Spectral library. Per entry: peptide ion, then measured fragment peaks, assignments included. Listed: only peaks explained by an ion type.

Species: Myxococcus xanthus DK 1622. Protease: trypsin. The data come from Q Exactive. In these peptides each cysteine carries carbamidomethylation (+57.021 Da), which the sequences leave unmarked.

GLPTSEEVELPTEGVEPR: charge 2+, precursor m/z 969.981
143.118	41	a2
171.113	125	b2
175.119	68	y1
181.098	79	int. PT-H2O
199.108	177	int. PT
217.082	35	int. SE
268.130	128	int. PTS-H2O
272.172	367	y2
286.140	56	int. PTS
346.125	47	int. SEE
401.215	97	y3
415.182	144	int. PTSE
544.225	215	int. PTSEE
557.304	162	y5
567.276	29	b6-H2O
643.293	112	int. PTSEEV
686.340	57	y6
714.329	35	b7
785.405	31	a8
787.392	31	y7
813.401	39	b8
867.415	56	y8-NH3
884.447	999	y8
884.931	89	y16++
942.437	57	b9
997.532	324	y9
1108.567	54	y10-H2O
1126.575	429	y10
1225.643	239	y11
1336.671	40	y12-H2O
1354.683	167	y12
1483.727	97	y13
1570.762	138	y14
1768.868	28	y16
How sure: fairly high, 90%